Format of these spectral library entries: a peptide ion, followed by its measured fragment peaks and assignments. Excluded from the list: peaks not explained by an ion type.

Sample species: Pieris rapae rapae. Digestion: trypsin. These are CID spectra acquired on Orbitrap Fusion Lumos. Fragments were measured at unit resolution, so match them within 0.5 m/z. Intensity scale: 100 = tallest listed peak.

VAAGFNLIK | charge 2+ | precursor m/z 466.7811
143.01 <9> "a2" / 171.09 <26> "b2" / 298.97 <5> "b4" / 381.77 <16> "y7^2+" / 445.97 <17> "b5" / 487.29 <5> "y4" / 634.24 <5> "y5" / 691.25 <21> "y6" / 692.29 <11> "y6 M+1" / 762.36 <100> "y7" /
763.32 <51> "y7 M+1" / 786.28 <10> "b8" / 833.42 <8> "y8"
ID confidence: 99%

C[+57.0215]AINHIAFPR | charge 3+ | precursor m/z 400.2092
204.01 <14> "a2" / 232.02 <18> "b2" / 298.75 <31> "b5^2+" / 302.24 <23> "y5^2+" / 344.97 <10> "b3" / 354.90 <47> "b6^2+" / 419.09 <29> "y3" / 420.11 <8> "y3 M+1" / 427.83 <26> "y7^2+" / 484.38 <100> "y8^2+" /
490.23 <92> "y4" / 491.14 <24> "y4 M+1" / 519.89 <15> "y9^2+" / 596.16 <26> "b5" / 597.15 <8> "b5 M+1"
ID confidence: 98%

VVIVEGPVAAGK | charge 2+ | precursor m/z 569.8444
171.09 <9> "a2" / 199.18 <32> "b2" / 204.02 <8> "y2" / 275.12 <11> "y3" / 312.15 <42> "b3" / 383.26 <11> "a4" / 411.26 <38> "b4" / 470.89 <84> "y10^2+" / 512.19 <15> "a5" / 540.18 <67> "b5" /
541.21 <21> "b5 M+1" / 542.22 <27> "y6" / 560.38 <63> "parent-H2O^2+" / 597.29 <15> "b6" / 599.31 <100> "y7" / 600.26 <28> "y7 M+1" / 728.28 <80> "y8" / 729.32 <35> "y8 M+1" / 827.31 <88> "y9" / 828.27 <27> "y9 M+1" /
935.37 <20> "b10" / 940.40 <76> "y10" / 941.37 <49> "y10 M+1"
ID confidence: 99%